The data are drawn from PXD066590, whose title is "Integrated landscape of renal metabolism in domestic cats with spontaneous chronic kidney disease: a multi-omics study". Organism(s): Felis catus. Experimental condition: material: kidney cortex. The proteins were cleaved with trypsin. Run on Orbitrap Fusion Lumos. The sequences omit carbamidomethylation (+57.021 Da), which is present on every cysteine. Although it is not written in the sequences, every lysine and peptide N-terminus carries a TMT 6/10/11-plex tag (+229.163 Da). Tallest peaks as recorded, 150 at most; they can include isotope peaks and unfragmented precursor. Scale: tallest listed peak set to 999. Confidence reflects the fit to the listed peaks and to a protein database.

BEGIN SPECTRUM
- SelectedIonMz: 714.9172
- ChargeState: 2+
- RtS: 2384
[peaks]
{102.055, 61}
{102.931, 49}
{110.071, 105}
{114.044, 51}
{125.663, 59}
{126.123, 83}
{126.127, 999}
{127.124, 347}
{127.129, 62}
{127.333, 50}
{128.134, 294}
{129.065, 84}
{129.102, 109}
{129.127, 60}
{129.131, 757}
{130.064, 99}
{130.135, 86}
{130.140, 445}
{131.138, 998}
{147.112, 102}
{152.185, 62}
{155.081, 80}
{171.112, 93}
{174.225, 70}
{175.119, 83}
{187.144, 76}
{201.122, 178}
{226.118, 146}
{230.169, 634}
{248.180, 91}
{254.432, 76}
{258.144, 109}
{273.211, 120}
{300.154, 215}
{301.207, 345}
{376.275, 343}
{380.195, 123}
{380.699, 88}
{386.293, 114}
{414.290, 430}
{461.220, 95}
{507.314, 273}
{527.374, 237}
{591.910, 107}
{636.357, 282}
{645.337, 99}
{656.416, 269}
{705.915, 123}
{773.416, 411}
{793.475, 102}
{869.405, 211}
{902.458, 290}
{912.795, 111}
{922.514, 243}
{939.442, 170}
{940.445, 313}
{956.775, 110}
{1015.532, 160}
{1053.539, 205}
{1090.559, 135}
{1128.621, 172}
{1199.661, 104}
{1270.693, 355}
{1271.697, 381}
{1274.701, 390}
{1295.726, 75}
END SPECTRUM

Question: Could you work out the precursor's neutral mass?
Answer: By the relation M = (m/z − 1.00728) × 2, M is 1427.820 Da.

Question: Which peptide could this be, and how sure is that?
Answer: ALIEHEMK
Est. probability: 99%

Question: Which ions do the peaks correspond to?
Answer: 126.13 [reporter]; 131.14 [reporter]; 129.13 [reporter]; 230.17 [tag ion]; 130.14 [reporter]; 414.29 [b2]; 773.42 [y4]; 127.12 [reporter]; 301.21 [b1]; 376.28 [y1]; 128.13 [reporter]; 902.46 [y5]; 636.36 [y3]; 507.31 [y2]; 656.42 [b4]; 922.51 [b6]; 527.37 [b3]; 1128.62 [y7]; 1015.53 [y6]; 705.92 [p-H2O^2]; 273.21 [a1]; 386.29 [a2]; 110.07 [immonium H]; 793.48 [b5]; 130.14 [reporter]; 126.12 [reporter]; 127.13 [reporter]; 102.06 [immonium E]; 129.13 [reporter]

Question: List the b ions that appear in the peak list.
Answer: b1, b2, b3, b4, b5 and b6.

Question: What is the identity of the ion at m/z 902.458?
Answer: The ion y5 accounts for m/z 902.458: the last 5 residues (EHEMK), charge 1+.

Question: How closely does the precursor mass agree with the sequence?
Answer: Against the calculated m/z of 714.9179, the error is -1.0 ppm.

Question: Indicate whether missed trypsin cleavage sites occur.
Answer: No site was missed.